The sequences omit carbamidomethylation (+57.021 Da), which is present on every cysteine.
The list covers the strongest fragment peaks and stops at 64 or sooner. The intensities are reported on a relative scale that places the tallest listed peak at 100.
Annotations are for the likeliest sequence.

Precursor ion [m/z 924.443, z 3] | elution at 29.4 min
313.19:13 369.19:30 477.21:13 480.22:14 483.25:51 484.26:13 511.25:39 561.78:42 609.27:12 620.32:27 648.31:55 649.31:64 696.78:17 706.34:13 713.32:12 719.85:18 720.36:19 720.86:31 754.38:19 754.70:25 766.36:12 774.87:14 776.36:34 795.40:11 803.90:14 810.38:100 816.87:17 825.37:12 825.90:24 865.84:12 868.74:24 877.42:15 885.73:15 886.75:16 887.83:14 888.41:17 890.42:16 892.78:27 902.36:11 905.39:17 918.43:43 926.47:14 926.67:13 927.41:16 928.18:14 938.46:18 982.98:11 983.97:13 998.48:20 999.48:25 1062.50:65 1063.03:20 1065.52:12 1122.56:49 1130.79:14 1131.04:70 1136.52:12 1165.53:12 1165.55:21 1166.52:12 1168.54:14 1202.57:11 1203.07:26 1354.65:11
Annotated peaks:
369.19	y3
480.22	internal-ENVH
483.25	a5
511.25	b5
561.78	y11++
648.31	b6
713.32	y7
719.85	y14++
720.36	y14++ M+1
720.86	y14++ M+2
766.36	b17-NH3++
774.87	b17++
776.36	b8
795.40	y16-NH3++
803.90	y16++
810.38	y8
816.87	b18-NH3++
825.37	b18++
877.42	y17++
890.42	b10
918.43	precursor-H2O+++
938.46	y9
998.48	y21++
1062.50	y23++
1065.52	b23++
1122.56	y11
1131.04	y24++
1165.55	b13
First choice: PAENVHGAGGGAFPASQTPSKPASADGHR (confidence 0.99)
Mods: none
Cleavages seen: 14 of 28
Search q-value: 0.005
Source protein: Proto-oncogene tyrosine-protein kinase Src (SRC, P12931)
Protein positions: 20-48
Peptide ends: one end was not made by the enzyme
Stretches of unproven order: P1-V5, G7-A8, G11-A12, P14-A15, S16-Q17, P19-S20, S24-D26, G27-R29

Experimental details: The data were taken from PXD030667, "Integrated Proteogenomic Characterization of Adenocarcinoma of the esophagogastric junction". In terms of species, the sample is from Homo sapiens. Digestion protease: trypsin. The data come from autoflex.